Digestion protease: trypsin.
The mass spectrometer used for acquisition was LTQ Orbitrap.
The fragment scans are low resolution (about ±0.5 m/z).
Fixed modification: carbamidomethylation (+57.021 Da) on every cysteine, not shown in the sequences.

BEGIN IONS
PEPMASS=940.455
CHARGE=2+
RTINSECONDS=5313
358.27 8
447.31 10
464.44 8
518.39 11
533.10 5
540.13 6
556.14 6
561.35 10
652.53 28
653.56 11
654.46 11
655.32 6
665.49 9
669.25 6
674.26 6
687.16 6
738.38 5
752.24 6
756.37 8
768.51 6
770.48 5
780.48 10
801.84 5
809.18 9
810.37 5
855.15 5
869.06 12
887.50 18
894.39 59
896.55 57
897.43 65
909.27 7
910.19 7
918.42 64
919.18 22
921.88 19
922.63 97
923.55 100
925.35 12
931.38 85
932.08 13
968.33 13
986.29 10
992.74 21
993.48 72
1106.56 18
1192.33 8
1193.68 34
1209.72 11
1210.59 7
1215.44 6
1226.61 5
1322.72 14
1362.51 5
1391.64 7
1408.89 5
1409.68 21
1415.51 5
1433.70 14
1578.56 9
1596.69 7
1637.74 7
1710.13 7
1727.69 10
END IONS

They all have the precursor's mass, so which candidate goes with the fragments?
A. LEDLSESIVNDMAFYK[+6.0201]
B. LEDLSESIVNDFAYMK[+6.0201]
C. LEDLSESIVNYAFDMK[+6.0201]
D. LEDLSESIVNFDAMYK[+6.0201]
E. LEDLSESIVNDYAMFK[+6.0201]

Chosen: B (LEDLSESIVNDFAYMK[+6.0201]). Matched b and y ions: 15 for A, 20 for B, 14 for C, 17 for D and 15 for E.

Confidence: 99%
Interpreted peaks:
447.31  y3
518.39  y4
665.49  y5
780.48  y6
894.39  y7
993.48  y8
1106.56  y9
1193.68  y10
1322.72  y11
1409.68  y12
1637.74  y14
358.27  b3
887.50  b8
1433.70  b13
1596.69  b14
1727.69  b15
1391.64  y12-H2O
669.25  b6-H2O
756.37  b7-H2O
931.38  p-H2O++